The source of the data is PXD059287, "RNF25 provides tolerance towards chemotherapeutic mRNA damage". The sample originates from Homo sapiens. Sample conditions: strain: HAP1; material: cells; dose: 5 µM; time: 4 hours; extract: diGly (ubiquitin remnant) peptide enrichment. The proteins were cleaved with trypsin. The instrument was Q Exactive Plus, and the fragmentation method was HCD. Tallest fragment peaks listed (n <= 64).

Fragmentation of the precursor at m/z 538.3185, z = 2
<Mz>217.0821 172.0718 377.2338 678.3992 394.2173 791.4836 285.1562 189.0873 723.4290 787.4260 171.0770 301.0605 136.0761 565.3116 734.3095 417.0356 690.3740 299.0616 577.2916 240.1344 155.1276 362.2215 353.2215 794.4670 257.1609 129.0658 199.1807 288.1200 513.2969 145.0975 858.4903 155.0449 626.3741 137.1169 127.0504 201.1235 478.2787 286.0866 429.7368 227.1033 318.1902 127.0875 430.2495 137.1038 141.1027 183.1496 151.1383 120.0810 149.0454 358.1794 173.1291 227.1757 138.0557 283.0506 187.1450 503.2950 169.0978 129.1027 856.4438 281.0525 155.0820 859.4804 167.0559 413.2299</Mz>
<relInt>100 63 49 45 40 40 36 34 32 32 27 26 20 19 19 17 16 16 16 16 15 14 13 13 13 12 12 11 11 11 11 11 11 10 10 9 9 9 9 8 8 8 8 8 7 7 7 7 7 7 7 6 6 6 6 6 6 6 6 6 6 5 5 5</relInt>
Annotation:
y1+: 151.14
y3+: 377.23
y4+: 478.28
y5+: 565.31
y6+: 678.40
y7+: 791.48
b2+: 172.07
b3+: 285.16
b2-NH3+: 155.04
a3+: 257.16
Candidate: GNIIISTPEK(+4.03)
Posterior probability: 99%
Theoretical neutral mass: 1074.6223 Da; Share of listed intensity explained: 28%; Cleavages seen: 7 of 9; Order taken from the database: G1-N2, P8-E9